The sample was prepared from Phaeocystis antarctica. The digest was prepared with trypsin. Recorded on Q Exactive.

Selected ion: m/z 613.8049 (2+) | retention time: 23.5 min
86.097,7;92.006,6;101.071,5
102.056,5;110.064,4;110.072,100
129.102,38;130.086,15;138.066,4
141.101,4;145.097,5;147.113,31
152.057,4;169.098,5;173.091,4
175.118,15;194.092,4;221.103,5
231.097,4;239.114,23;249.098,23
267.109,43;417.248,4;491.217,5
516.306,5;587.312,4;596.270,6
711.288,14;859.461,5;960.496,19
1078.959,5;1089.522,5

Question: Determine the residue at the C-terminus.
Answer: Lysine [K].

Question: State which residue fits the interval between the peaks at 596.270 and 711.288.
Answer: Subtraction gives 115.018, which matches the residue mass of aspartate (D) (115.027).

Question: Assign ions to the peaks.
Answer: 147.113 is y1 +K; 417.248 is y4 +NGV; 516.306 is y5 +V; 859.461 is y8 +EVD; 960.496 is y9 +T; 1089.522 is y10 +E; 267.109 is b2 +HE; 596.270 is b5 +TEV; 711.288 is b6 +D; 491.217 is b9++ +VNG; 129.102 is y1-H2O; 130.086 is y1-NH3; 249.098 is b2-H2O; 239.114 is a2; 231.097 is internal ET; 102.056 is imm. E; 110.072 is imm. H

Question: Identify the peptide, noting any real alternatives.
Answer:
1. HETEVDVNGVK: almost certain, 99%